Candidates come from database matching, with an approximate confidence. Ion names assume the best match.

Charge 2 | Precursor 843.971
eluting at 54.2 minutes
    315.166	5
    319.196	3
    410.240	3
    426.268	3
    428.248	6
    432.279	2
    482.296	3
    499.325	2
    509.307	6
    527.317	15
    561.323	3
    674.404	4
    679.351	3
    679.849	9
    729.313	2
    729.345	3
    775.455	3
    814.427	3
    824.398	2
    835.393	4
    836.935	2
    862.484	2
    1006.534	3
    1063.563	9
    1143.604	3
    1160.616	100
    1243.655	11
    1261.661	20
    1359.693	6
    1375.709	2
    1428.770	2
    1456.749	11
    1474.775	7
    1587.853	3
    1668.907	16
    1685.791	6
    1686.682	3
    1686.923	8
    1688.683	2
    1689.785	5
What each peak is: 319.196 -> y3 +TAK, 432.279 -> y4 +I, 561.323 -> y5 +E, 674.404 -> y6 +L, 775.455 -> y7 +T, 862.484 -> y8 +S, 1006.534 -> y10 +GS, 1063.563 -> y11 +G, 1160.616 -> y12 +P, 1261.661 -> y13 +T, 1375.709 -> y14 +N, 1474.775 -> y15 +V, 1587.853 -> y16 +I, 426.268 -> b4, 527.317 -> b5 +T, 1143.604 -> y12-NH3, 1243.655 -> y13-H2O, 679.351 -> y14-H2O++, 679.849 -> y14-NH3++, 1456.749 -> y15-H2O, 509.307 -> b5-H2O, 499.325 -> a5, 1686.923 -> parent, 315.166 -> int. VNT, 428.248 -> int. IVNT
First choice: VIVNTPGGSSTLEITAK
Posterior probability: 99%
Other contenders: -
Modifications: none; Chemical formula: C73H127N19O26; Theoretical neutral mass: 1685.9200 Da; Intensity explained: 80%; Cleavages seen: 13 of 16; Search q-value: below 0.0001

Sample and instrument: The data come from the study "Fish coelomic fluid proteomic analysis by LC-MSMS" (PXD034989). The enzyme used for digestion was trypsin. Instrument: timsTOF Pro.